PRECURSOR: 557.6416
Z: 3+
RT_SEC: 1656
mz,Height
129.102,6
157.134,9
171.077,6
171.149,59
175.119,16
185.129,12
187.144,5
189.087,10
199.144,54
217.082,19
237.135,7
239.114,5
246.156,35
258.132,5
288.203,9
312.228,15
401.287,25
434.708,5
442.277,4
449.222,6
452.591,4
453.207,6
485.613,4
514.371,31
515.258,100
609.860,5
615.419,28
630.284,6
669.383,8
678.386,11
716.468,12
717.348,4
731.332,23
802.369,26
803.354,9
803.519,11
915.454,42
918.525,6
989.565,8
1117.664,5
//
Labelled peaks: y1 +R (175.119), y2 +I (288.203), y3 +L (401.287), y4 +L (514.371), y5 +T (615.419), y6 +T (716.468), y8 +DS (918.525), y9 +A (989.565), y10 +K (1117.664), y11(2+) +T (609.860), y12(2+) +H (678.386), y12(3+) (452.591), y13(3+) +V (485.613), b2 +TD (217.082), b4 +VH (453.207), b8(2+) (434.708), y12-H2O(2+) (669.383), a2 (189.087)
Assignment: TDVHTKADSTTLLIR [firm, 99%]
Mods: none
Chemical formula: C71H123N21O25
Error: +1.8 ppm
Backbone bonds with an ion: 13 of 14
Taxon: Frankia alni
Order not fixed by the main ion series: T1-D2

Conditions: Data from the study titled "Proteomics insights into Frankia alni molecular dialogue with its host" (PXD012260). Organism: Frankia alni ACN14a. Sample details: strain: ACN14a. Proteins were digested with trypsin. Data acquired on Q Exactive.